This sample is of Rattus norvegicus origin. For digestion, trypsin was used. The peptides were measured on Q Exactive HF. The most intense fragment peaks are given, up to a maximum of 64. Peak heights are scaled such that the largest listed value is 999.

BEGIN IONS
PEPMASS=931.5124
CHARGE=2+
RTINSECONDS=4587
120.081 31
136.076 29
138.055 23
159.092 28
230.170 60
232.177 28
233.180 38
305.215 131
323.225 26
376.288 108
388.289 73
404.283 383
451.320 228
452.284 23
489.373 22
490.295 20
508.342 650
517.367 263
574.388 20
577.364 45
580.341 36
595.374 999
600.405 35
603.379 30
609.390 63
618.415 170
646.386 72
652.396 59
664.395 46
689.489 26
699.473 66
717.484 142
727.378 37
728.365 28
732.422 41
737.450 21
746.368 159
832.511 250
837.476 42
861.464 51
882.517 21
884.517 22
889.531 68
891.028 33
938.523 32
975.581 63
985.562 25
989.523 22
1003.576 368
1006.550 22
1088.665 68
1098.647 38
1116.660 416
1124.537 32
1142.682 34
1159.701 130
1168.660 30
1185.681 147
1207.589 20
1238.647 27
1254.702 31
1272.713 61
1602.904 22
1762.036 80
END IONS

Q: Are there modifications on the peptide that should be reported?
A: Yes. On the peptide: a TMTpro tag on the N-terminus, trioxidation on C9 and a TMTpro tag on K12.

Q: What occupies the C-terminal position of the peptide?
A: K, lysine.

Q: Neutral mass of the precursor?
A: 1861.010 Da, the result of (m/z minus 1.00728) times 2.

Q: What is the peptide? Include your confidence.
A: [TMTpro]-VITVDGNIC[Trioxidation]SGK[TMTpro] (high)

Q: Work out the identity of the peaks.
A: intact tag 305.215, a1 376.288, b1 404.283, y1 451.320, a2 489.373, y2 508.342, b2 517.367, y3-H2O 577.364, y3 595.374, b3-H2O 600.405, b3 618.415, a4 689.489, b4-H2O 699.473, b4 717.484, y4 746.368, b5 832.511, b6 889.531, a7 975.581, b7-H2O 985.562, b7 1003.576, a8 1088.665, b8-H2O 1098.647, b8 1116.660

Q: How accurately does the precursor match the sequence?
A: Expected m/z 931.5129; deviation -0.5 ppm.

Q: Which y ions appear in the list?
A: y1, y2, y3 and y4.

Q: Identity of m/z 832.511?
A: The peak at m/z 832.511 is the ion b5, which here means the first 5 residues (VITVD), charge 1+.